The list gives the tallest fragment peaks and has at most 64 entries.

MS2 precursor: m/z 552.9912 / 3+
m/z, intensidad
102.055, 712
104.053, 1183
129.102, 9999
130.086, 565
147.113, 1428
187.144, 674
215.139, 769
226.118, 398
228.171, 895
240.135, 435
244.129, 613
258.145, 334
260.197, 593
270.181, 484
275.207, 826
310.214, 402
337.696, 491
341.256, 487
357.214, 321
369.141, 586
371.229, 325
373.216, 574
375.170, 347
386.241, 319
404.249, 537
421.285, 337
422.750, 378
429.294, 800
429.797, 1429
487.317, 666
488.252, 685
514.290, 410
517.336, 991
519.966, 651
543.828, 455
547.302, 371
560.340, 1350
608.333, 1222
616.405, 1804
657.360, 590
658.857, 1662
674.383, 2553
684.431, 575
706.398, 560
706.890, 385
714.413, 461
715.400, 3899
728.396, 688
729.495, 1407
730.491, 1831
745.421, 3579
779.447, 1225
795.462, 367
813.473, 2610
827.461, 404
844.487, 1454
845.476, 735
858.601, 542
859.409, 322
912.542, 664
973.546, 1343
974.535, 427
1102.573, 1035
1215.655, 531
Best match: VKLTLEEVANGVEKK
Posterior probability: 0.99
Calculated mass: 1655.9458 Da
Mass error: +3.6 ppm
Explained intensity: 70%
Protein: Chaperone protein DnaJ (dnaJ, F0RHQ9)
Assignments:
m/z 102.06: imm(E)
m/z 129.10: y1-H2O
m/z 130.09: y1-NH3
m/z 147.11: y1
m/z 187.14: internal LT-CO
m/z 215.14: internal LT
m/z 228.17: b2
m/z 240.14: internal EK-H2O
m/z 258.15: internal EK
m/z 275.21: y2
m/z 337.70: y6^2
m/z 341.26: b3
m/z 357.21: internal VEK
m/z 373.22: y7^2
m/z 386.24: y3-H2O
m/z 404.25: y3
m/z 422.75: y8^2
m/z 519.97: y14^3
m/z 560.34: y5
m/z 608.33: y11^2
m/z 657.36: y6-NH3
m/z 658.86: y12^2
m/z 674.38: y6
m/z 684.43: b6
m/z 706.40: y13-H2O^2
m/z 706.89: y13-NH3^2
m/z 715.40: y13^2
m/z 728.40: y7-NH3
m/z 745.42: y7
m/z 779.45: y14^2
m/z 795.46: b7-H2O
m/z 813.47: b7
m/z 827.46: y8-NH3
m/z 844.49: y8
m/z 912.54: b8
m/z 1102.57: y10
m/z 1215.66: y11
Probably co-isolated: MDKLVSGILK/2 at m/z 552.33, with y2 260.20, b3 375.17, b4 488.25, y5 517.34, y6 616.41

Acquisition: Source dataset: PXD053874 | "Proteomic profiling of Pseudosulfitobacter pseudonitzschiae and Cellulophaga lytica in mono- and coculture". Species in the dataset: Cellulophaga lytica and Pseudosulfitobacter pseudonitzschiae. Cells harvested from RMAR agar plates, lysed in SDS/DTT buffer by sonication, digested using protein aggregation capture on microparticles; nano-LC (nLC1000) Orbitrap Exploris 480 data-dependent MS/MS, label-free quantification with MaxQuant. Recorded for this sample: material: cells from agar colonies; medium: RMAR agar (1.2% agar). The proteins had been digested by trypsin. How were the spectra acquired? On Orbitrap Exploris 480, using HCD.